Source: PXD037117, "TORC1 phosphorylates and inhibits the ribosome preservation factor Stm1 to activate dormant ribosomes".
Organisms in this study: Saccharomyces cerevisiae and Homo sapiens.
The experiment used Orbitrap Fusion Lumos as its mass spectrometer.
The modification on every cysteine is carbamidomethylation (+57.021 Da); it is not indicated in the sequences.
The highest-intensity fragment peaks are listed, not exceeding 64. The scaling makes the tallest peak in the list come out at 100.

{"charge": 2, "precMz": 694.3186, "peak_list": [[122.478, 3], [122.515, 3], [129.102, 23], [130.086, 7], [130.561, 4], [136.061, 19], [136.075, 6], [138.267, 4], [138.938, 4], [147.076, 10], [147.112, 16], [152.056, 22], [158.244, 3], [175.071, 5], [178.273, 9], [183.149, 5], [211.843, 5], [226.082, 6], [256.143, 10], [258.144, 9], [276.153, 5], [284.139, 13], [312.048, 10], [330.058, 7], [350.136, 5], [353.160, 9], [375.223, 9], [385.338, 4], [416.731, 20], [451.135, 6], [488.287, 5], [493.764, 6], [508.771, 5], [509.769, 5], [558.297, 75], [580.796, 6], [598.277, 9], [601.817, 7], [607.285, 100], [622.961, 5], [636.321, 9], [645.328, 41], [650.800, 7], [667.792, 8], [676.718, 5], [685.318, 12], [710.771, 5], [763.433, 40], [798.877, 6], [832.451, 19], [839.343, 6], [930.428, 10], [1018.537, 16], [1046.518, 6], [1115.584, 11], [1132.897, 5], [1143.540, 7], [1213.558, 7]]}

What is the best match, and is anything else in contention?
SSPWS[+79.9663]PYKVEK
Confidence in the match: 99%

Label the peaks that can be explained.
147.112 -> y1, 276.153 -> y2, 375.223 -> y3, 763.433 -> y6, 930.428 -> y7, 1213.558 -> y9, 607.285 -> y9 2+, 650.800 -> y10 2+, 175.071 -> b2, 129.102 -> y1-H2O, 130.086 -> y1-NH3, 258.144 -> y2-H2O, 832.451 -> y7-H3PO4, 416.731 -> y7-H3PO4 2+, 1018.537 -> y8-H3PO4, 509.769 -> y8-H3PO4 2+, 1115.584 -> y9-H3PO4, 558.297 -> y9-H3PO4 2+, 598.277 -> y9-H2O 2+, 601.817 -> y10-H3PO4 2+, 1143.540 -> b10-H3PO4, 147.076 -> a2, 645.328 -> precursor-H3PO4 2+, 685.318 -> precursor-H2O 2+, 256.143 -> internal-PW-CO, 284.139 -> internal-PW, 451.135 -> internal-PWS[+79.9663], 488.287 -> internal-PYKV, 839.343 -> internal-PWS[+79.9663]PYK, 136.075 -> imm Y

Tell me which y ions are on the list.
y1, y2, y3, y6, y7, y9 and y10.

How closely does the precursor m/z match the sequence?
The computed m/z is 694.3183; the error is therefore +0.4 ppm.

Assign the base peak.
m/z 607.285: y9 2+, the last 9 residues (PWSPYKVEK), charge 2+.

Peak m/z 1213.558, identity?
The ion observed at m/z 1213.558 is y9. It represents the last 9 residues (PWSPYKVEK), charge 1+.